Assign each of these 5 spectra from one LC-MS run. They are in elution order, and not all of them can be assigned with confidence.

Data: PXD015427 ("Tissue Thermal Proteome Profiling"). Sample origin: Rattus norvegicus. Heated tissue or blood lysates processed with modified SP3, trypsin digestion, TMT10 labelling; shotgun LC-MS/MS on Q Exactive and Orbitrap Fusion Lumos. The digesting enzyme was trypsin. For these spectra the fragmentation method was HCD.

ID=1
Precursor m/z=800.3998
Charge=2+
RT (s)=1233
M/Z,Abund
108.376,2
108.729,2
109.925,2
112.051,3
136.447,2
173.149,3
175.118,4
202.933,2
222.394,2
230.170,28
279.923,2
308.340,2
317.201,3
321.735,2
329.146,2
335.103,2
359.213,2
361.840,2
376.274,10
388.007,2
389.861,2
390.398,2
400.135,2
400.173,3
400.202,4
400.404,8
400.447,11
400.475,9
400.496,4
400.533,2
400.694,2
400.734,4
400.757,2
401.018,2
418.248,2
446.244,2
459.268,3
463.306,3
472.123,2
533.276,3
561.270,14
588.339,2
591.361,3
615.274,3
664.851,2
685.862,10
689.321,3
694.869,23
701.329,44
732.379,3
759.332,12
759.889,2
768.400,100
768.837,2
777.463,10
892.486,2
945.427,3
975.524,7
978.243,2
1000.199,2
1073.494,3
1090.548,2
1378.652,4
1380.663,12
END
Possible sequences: {"[TMT6plex]-SEDM[Oxidation]DSVQSK[TMT6plex]": "90%"}
Calculated monoisotopic mass: 1598.7863 Da | Neutral mass: 1598.785 Da
Fragment assignments:
mz,ion
230.170,cleaved tag
317.201,b1+
376.274,y1+
418.248,a2+
446.244,b2+
463.306,y2+
533.276,a3+
561.270,b3+
591.361,y3+
759.332,b5-CH4SO+
768.400,p-CH4SO++
777.463,y5+
892.486,y6+
945.427,b7-CH4SO+
975.524,y7-CH4SO+
1073.494,b8-CH4SO+
1090.548,y8-CH4SO+

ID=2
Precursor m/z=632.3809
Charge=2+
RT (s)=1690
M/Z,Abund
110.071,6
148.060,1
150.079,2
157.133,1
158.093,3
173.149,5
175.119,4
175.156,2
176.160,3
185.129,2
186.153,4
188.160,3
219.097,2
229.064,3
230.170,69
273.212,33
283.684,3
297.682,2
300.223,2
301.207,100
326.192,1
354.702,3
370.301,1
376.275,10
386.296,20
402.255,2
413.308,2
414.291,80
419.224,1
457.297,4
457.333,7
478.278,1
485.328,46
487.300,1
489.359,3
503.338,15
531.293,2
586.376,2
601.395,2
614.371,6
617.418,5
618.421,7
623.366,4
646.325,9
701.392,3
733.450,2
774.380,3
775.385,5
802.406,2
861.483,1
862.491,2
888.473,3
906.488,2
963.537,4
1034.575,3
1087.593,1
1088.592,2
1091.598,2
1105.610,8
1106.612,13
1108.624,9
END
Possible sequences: no confident match
Neutral mass: 1262.747 Da

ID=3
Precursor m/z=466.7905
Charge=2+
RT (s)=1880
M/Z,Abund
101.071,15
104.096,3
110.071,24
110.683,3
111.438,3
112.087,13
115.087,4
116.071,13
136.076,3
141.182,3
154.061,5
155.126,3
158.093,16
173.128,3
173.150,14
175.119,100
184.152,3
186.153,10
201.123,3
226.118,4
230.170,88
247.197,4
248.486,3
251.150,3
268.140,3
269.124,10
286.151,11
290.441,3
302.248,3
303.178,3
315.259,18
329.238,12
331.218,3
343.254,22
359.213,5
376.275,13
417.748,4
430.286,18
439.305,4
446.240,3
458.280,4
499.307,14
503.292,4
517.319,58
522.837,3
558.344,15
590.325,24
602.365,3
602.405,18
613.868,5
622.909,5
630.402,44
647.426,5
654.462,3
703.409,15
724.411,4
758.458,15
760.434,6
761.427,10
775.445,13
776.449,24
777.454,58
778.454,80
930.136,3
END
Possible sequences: {"[TMT6plex]-TVSLGAR": "25%"}
Neutral mass: 931.566 Da
Fragment assignments:
mz,ion
112.087,imm R-NH3
158.093,y1-NH3+
175.119,y1+
230.170,cleaved tag
286.151,y3-NH3+
303.178,y3+
331.218,b1+
430.286,b2+
458.280,p-NH3++
499.307,b3-H2O+
503.292,y5+
517.319,b3+
602.365,y6+
602.405,a4+
630.402,b4+
758.458,b6+

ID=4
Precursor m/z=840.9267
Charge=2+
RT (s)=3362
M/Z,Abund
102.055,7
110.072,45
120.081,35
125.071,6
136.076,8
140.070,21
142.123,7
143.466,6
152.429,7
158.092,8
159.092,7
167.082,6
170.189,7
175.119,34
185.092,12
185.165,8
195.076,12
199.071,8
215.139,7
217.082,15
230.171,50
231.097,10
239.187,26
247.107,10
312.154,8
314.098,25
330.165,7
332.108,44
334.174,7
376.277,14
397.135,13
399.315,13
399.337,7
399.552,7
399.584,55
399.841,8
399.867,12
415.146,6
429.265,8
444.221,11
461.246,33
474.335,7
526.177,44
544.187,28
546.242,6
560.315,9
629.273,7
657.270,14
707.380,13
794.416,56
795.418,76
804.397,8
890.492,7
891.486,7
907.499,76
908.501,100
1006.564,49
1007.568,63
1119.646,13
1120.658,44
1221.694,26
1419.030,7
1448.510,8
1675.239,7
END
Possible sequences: unassigned
Neutral mass: 1679.839 Da

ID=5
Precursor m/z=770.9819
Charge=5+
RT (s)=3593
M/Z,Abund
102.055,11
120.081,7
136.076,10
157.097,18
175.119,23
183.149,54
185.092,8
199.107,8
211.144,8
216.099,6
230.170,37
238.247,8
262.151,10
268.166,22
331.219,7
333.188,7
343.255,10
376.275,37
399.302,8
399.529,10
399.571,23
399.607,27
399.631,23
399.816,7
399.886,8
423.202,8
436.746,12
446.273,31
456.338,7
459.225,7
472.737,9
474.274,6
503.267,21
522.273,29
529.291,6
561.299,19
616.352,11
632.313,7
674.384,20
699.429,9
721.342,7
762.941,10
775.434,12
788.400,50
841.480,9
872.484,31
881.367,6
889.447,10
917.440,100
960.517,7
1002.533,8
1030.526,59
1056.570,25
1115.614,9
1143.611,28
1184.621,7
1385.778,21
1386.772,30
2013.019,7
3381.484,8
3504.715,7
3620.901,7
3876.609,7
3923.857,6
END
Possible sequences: no confident match
Neutral mass: 3849.873 Da